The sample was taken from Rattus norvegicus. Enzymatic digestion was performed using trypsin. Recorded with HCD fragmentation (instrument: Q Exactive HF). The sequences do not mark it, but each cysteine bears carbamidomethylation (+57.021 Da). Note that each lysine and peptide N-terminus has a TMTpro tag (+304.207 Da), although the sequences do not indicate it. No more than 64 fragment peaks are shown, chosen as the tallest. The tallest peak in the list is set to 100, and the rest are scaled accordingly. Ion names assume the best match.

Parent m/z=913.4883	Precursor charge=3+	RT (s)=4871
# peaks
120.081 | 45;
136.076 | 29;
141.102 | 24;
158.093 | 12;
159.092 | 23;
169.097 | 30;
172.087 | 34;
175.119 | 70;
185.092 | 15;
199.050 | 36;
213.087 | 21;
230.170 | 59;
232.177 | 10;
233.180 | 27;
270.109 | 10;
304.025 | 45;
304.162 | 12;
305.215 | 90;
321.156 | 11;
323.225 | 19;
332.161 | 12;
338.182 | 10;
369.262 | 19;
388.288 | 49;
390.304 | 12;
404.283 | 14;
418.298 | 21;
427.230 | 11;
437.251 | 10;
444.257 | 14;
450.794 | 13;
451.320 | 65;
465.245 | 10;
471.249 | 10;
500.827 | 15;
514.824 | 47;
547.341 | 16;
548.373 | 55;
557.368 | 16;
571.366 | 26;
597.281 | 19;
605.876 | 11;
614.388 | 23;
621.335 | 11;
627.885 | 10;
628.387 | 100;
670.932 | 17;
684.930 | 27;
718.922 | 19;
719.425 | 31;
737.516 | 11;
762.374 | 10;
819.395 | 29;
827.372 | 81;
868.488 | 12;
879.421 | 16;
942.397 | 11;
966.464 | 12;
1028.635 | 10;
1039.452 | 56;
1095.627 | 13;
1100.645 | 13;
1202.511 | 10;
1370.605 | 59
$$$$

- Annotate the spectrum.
  y1: 175.119
y2: 338.182
y3: 437.251
y4: 597.281
y6: 827.372
y7: 942.397
y8: 1039.452
y9: 1202.511
y11: 1370.605
b1: 737.516
b1++: 369.262
b2++: 450.794
b3: 1028.635
b3++: 514.824
b4++: 571.366
b5++: 628.387
b6++: 684.930
y1-NH3: 158.093
y2-NH3: 321.156
internal PAY: 332.161
immonium Y: 136.076
whole tag: 305.215

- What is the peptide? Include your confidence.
    KYQLNLPAYPDTECVYR, 0.99

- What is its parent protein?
  NAD(P)H-hydrate epimerase (Naxe, B0BNM1), residues 264 to 280; it is shared, with other genes numbering 1.

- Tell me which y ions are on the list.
  y1, y2, y3, y4, y6, y7, y8, y9 and y11.